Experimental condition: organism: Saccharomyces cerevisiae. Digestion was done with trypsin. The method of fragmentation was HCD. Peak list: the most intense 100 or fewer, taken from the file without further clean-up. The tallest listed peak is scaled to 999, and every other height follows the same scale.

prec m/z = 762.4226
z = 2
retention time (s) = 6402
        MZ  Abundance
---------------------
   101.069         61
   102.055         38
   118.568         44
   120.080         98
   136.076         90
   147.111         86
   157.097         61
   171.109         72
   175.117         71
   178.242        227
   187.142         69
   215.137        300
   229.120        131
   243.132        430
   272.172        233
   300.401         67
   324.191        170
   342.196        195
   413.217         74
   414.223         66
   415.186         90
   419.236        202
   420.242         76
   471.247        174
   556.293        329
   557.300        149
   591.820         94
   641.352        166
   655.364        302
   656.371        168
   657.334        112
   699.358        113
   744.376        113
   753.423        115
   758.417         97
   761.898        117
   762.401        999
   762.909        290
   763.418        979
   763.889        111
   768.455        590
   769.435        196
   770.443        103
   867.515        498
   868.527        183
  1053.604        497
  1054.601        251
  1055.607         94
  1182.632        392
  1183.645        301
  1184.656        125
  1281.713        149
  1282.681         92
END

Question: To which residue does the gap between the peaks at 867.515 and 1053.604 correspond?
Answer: The residue mass of tryptophan (W) is 186.079, which matches the gap of 186.089.

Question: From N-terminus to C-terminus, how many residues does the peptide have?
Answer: A total of 12 residues.

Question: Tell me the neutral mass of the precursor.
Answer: Taking the proton mass 1.00728 off the m/z and then multiplying by 2 gives 1522.831 Da.

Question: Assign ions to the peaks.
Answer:
175.117	y1 +R
272.172	y2 +P
419.236	y3 +F
556.293	y4 +H
655.364	y5 +V
768.455	y6 +L
867.515	y7 +V
1053.604	y8 +W
1182.632	y9 +E
591.820	y9^2+
1281.713	y10 +V
641.352	y10^2+
243.132	b2 +EL
342.196	b3 +V
471.247	b4 +E
657.334	b5 +W
324.191	b3-H2O
102.055	a1
215.137	a2
753.423	parent-H2O^2+
120.080	immonium F
420.242	y3 isotope
557.300	y4 isotope
656.371	y5 isotope
1054.601	y8 isotope
1055.607	y8 2nd isotope
1183.645	y9 isotope
1184.656	y9 2nd isotope

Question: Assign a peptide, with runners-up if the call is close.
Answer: ELVEWVLVHFPR - secure

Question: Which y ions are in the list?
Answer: y1, y2, y3, y4, y5, y6, y7, y8, y9 and y10.

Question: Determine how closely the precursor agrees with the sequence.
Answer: Theory gives m/z 762.4221; the error is then +0.7 ppm.

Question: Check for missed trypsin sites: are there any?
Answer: No, none.